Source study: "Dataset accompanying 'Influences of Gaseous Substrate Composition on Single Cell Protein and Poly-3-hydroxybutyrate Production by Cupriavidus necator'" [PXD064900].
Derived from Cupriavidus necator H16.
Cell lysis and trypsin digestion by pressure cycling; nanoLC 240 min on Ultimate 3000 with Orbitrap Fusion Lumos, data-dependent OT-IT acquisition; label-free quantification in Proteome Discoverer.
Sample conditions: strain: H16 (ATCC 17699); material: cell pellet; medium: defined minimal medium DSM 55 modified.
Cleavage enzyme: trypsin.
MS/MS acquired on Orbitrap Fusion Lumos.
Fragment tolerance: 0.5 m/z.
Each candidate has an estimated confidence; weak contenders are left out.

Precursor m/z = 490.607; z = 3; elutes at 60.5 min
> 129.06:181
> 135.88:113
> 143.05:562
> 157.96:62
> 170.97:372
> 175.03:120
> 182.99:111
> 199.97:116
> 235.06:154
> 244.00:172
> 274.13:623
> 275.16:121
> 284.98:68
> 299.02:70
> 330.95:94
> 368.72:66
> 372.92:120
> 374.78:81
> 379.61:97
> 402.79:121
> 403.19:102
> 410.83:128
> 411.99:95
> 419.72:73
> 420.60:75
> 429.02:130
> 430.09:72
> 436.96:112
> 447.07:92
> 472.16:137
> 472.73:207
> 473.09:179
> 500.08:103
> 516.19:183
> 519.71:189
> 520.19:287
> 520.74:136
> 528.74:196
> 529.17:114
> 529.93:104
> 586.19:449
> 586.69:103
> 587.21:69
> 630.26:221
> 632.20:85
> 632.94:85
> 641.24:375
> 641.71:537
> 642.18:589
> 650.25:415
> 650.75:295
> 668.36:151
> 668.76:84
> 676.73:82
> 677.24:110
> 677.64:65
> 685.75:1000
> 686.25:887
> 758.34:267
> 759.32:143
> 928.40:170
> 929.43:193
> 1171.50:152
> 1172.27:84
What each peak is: y1 +R 175.03 | y2 +V 274.13 | y3 +E 403.19 | y4 +L 516.19 | y5 +N 630.26 | y6 +K 758.34 | y6++ 379.61 | y8 +GI 928.40 | y9++ +Q 528.74 | y10 +D 1171.50 | y10++ 586.19 | y11++ +Q 650.25 | y12++ +A 685.75 | b2 +VA 170.97 | b3 +Q 299.02 | b8++ 420.60 | y1-NH3 157.96 | y9-H2O++ 519.71 | y11-H2O++ 641.24 | y12-H2O++ 676.73 | a2 143.05 | y6 isotope 759.32
Suggested sequence: VAQDQGIKNLEVR
Est. probability: 0.99
Next best: -
Formula: C62H108N20O21; Explained intensity: 46%; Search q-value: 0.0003; From protein: Small ribosomal subunit protein uS11 (rpsK, Q0K643); Protein positions: 76-88; Species: Cupriavidus necator